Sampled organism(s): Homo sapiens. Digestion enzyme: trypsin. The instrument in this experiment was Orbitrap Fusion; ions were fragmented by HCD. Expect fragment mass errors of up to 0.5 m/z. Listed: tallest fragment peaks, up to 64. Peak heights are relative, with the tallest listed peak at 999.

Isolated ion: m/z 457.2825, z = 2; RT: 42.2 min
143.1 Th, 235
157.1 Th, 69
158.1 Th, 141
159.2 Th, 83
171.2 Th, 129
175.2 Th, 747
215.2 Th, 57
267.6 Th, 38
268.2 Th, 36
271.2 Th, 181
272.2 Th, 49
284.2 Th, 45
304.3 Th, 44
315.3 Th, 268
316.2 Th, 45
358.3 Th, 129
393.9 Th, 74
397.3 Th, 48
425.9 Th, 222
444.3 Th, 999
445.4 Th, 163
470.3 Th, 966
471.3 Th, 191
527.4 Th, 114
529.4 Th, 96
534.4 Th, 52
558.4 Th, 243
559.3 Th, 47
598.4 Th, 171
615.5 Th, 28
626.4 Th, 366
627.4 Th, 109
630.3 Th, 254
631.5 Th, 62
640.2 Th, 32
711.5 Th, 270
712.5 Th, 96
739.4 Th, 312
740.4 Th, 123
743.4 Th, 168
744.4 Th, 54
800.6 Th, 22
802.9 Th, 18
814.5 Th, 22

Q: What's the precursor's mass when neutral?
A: 912.550 Da; that is (m/z − 1.00728) times 2.

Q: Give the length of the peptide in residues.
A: 8 residues in total.

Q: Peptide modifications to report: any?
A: None to report.

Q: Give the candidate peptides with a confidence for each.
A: VAIADRLR
Confidence in the match: high

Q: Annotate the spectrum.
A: 143.1 [a2], 157.1 [y1-H2O], 158.1 [y1-NH3], 171.2 [b2], 175.2 [y1], 271.2 [y2-NH3 or y4-H2O^2], 284.2 [b3], 444.3 [y3], 445.4 [y3+i], 470.3 [b5], 471.3 [b5+i], 626.4 [b6], 627.4 [b6+i], 630.3 [y5], 631.5 [y5+i], 711.5 [a7], 739.4 [b7], 740.4 [b7+i], 743.4 [y6], 744.4 [y6+i], 814.5 [y7]